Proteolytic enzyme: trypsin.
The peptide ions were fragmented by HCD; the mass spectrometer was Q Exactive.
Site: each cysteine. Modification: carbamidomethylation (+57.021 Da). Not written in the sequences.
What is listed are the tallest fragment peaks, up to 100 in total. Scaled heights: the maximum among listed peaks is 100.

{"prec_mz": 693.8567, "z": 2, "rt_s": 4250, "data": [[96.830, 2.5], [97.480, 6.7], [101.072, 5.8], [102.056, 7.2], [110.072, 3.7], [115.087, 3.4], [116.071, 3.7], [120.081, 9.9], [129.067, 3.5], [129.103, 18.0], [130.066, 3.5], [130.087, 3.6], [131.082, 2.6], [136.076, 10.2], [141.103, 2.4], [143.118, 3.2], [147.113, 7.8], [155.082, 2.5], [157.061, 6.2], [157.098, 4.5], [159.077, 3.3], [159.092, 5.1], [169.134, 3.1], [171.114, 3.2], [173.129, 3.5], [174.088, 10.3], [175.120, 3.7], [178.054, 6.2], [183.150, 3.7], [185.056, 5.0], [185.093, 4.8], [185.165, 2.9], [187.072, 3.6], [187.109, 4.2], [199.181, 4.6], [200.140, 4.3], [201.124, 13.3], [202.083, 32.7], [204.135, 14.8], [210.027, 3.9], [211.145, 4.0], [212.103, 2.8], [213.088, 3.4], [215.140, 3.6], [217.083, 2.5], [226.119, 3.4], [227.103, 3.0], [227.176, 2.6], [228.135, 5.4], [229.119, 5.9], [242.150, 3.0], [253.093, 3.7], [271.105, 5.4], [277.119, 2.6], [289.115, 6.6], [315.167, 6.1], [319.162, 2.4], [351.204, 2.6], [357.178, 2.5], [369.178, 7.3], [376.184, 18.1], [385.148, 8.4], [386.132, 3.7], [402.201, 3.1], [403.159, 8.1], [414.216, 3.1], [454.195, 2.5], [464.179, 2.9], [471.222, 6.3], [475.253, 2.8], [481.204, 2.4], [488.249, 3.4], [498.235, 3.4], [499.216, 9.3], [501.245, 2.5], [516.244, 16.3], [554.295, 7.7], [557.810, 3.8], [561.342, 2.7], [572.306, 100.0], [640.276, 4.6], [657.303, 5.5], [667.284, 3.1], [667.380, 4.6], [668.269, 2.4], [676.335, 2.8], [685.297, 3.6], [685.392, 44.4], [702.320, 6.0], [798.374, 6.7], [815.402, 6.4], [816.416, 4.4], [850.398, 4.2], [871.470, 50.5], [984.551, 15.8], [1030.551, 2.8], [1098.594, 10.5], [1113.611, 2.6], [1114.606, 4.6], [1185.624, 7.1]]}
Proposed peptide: NSSNLWLPVGDGK (0.99)
Theoretical neutral mass: 1385.6939 Da | Mass error: +3.5 ppm | Matched intensity: 68% | Bonds covered: 11 of 12 | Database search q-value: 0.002 | Observed mass: 1385.699 Da | Specificity: one end was not made by the enzyme | Residues the ladder does not order: N1-S2
Fragment annotation:
147.11  y1
204.14  y2
319.16  y3
376.18  y4
475.25  y5
572.31  y6
685.39  y7
871.47  y8
984.55  y9
1098.59  y10
1185.62  y11
202.08  b2
289.12  b3
403.16  b4
516.24  b5
702.32  b6
815.40  b7
129.10  y1-18
130.09  y1-17
187.11  y2-17
554.30  y6-18
667.38  y7-18
185.06  b2-17
271.11  b3-18
385.15  b4-18
386.13  b4-17
498.24  b5-18
499.22  b5-17
685.30  b6-17
798.37  b7-17
174.09  a2
488.25  a5
157.10  int(VG)
183.15  int(LP-28)
200.14  int(NL-28)
211.15  int(LP)
228.14  int(NL)
315.17  int(SNL)
369.18  int(PVGD)
402.20  int(SSNL)
414.22  int(NLW)
501.25  int(SNLW)
159.09  W immonium